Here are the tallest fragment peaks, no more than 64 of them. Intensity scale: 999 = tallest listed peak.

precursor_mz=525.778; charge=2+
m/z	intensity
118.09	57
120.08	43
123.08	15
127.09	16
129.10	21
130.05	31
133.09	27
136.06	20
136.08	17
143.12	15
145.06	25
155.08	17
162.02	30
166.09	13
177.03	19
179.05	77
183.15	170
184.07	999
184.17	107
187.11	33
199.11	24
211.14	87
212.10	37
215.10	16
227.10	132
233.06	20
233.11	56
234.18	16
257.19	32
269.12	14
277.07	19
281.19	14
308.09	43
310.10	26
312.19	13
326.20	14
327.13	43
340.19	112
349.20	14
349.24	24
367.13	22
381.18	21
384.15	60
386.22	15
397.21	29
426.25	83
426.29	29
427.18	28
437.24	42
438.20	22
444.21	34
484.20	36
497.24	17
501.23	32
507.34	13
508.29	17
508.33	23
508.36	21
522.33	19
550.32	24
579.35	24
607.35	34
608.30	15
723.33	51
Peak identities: {"118.09": "y1 +V", "233.11": "y2 +D", "444.21": "y4 +PN", "501.23": "y5 +G", "211.14": "b2 +PI", "437.24": "b4 +PE", "550.32": "b5 +L", "607.35": "b6 +G", "215.10": "y2-18", "427.18": "y4-17", "484.20": "y5-17", "183.15": "a2", "522.33": "a5", "579.35": "a6"}
Putative IDs:
1. PIPELGPNDV, probability 0.99
Modified residues: none
Matched intensity: 20%
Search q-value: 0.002
Source protein: Sorbitol dehydrogenase (Sord, Q64442)
Protein positions: 26-35
Order not shown by the fragments: P1-I2, P3-E4, P7-N8

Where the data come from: Sample: Mus musculus. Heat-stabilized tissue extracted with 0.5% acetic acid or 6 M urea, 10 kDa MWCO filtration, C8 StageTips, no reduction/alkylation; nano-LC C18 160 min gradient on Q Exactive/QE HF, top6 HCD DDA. Was there a digestion step? No, the peptides were measured without protease treatment. Fragmented by HCD.